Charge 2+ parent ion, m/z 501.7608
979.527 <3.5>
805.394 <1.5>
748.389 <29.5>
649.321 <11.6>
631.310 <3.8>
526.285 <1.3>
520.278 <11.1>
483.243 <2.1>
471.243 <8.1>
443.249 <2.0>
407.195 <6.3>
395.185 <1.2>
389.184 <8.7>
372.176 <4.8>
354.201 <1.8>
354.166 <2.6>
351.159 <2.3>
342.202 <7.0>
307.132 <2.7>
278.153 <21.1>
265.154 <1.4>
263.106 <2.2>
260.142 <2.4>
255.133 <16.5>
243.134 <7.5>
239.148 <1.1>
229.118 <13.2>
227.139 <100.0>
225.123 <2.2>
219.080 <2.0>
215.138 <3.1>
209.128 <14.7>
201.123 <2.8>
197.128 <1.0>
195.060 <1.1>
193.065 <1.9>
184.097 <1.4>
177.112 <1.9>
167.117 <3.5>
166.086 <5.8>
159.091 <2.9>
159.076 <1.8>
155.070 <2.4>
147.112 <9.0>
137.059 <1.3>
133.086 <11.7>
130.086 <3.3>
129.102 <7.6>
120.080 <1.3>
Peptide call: [Delta:H(2)C(2)]-DIVELEMK (highly likely)
Mods: an acetaldehyde adduct on the N-terminus
Matched intensity: 80%
Cleavages seen: 6 of 7
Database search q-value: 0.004
Protein: Biotin carboxyl carrier protein of acetyl-CoA carboxylase (AXG93_3932s1090, A0A176VKB0)
Location: 117-124
Assignments:
ion	m/z
y1-H2O	129.102
y1-NH3	130.086
y1	147.112
int(VE-CO)	201.123
int(EL-CO)	215.138
int(EL-H2O)	225.123
a2	227.139
int(VE)	229.118
int(EL)	243.134
b2	255.133
y2-H2O	260.142
y2	278.153
int(IVE)	342.202
int(ELE-H2O)	354.166
b3	354.201
int(ELE)	372.176
y3-H2O	389.184
y3	407.195
int(VELE)	471.243
b4	483.243
y4	520.278
y5-H2O	631.310
y5	649.321
y6	748.389

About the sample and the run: Taxon: Marchantia polymorpha. Protease used: trypsin. Acquisition details: instrument Orbitrap Exploris 480, fragmentation HCD.